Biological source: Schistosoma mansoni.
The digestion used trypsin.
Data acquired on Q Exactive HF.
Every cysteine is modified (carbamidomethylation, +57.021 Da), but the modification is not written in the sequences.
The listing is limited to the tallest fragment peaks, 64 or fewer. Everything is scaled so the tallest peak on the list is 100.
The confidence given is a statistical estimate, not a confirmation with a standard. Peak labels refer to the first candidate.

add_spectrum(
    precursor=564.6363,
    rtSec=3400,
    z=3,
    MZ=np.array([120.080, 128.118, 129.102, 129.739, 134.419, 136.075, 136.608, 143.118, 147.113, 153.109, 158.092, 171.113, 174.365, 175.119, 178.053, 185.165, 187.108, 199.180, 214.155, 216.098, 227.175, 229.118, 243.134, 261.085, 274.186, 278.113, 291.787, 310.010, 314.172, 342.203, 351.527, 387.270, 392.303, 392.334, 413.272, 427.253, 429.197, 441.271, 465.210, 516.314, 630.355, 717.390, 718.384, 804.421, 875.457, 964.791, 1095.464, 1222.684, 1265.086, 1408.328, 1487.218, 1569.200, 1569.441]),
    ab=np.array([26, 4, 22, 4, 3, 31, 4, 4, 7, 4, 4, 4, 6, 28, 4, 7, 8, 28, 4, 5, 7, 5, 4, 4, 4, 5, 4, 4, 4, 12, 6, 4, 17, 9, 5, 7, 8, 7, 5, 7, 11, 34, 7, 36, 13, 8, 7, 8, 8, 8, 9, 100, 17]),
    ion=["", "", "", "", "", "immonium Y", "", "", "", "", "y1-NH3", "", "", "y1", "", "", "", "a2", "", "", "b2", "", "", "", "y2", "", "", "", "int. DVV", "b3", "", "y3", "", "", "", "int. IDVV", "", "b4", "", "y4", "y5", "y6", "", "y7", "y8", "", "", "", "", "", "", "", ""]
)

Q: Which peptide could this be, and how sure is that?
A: IIDVVYNASSNELVR
Posterior probability: 0.99

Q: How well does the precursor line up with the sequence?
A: The mass error is -1.1 ppm, as the calculated m/z is 564.6369.

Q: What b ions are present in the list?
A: b2, b3 and b4.